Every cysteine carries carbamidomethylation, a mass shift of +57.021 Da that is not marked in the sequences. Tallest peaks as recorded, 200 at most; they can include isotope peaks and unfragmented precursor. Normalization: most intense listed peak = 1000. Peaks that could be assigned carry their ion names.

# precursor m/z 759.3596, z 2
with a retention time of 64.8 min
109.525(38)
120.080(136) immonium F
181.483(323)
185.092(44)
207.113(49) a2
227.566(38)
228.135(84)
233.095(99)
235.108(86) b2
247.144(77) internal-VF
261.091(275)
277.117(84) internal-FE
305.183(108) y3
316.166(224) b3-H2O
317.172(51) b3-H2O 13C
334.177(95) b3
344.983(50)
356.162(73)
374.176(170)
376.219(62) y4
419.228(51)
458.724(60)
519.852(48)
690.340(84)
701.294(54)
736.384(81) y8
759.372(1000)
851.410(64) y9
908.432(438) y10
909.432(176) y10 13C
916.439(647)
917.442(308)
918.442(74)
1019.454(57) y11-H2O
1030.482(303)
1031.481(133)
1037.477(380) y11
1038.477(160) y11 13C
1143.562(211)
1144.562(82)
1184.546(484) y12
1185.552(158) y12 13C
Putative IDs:
* FSVFEGDSTTAAGTK: 99%
Elemental formula: C66H100N16O25 | Theoretical neutral mass: 1516.7046 Da | Precursor error: +0.1 ppm | Share of listed intensity explained: 41% | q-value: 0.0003 | Measured neutral mass: 1516.705 Da | Specificity: one end was not made by the enzyme

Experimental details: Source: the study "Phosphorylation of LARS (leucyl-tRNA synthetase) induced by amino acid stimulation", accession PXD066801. The sample comes from Homo sapiens. Conditions of this sample: strain: HEK293T; material: cells; genotype: overexpression of FLAG-tagged LARS; extract: anti-FLAG affinity purification, in-gel digest of LARS band. The proteins had been digested by trypsin. The peptides were measured on Orbitrap Eclipse.